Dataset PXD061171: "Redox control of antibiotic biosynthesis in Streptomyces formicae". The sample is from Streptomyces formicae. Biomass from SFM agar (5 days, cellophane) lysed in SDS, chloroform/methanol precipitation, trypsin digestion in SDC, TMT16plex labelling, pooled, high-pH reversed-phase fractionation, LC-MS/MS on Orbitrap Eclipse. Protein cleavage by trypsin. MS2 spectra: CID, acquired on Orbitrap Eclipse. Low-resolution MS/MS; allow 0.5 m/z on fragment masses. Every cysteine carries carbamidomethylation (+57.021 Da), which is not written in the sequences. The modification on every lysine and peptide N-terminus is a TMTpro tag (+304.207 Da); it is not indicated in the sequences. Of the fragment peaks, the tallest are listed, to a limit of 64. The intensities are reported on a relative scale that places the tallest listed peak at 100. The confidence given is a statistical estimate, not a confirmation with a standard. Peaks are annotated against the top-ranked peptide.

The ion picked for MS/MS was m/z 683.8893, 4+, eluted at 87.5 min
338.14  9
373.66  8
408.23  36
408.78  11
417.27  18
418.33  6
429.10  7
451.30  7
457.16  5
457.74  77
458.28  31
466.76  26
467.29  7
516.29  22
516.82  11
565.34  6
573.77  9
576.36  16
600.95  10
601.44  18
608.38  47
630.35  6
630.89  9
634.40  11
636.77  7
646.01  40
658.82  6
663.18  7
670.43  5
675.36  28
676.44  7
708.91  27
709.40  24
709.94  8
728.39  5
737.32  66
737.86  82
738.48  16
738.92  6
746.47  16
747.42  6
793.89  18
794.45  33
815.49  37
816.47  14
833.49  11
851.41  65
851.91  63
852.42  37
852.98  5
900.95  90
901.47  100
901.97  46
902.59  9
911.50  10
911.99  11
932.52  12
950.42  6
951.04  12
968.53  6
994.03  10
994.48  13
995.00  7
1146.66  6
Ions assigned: y3+ = 417.27, b3+ = 576.36, y18+++ = 634.40, y19+++ = 663.18, b4+ = 675.36, b4+ M+1 = 676.44, y13++ = 708.91, y14++ = 737.86, b5+ = 746.47, b5+ M+1 = 747.42, y15++ = 793.89, b6-H2O+ = 815.49, b6-H2O+ M+1 = 816.47, b6+ = 833.49, y16++ = 851.41, y17++ = 901.47, b7+ = 932.52, y18++ = 950.42, y19++ = 994.48, b9+ = 1146.66
Rank 1: LTGVASVVDIGGGQGHLVHTLLER 99%
Modifications: only the fixed ones
Chemical formula: C114[13C]7H203N33[15N]2O36
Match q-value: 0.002
Organism: Streptomyces formicae
Neutral mass: 2731.528 Da
Specificity: one end was not made by the enzyme
Order taken from the database: L1-G3, G12-L21, L22-R24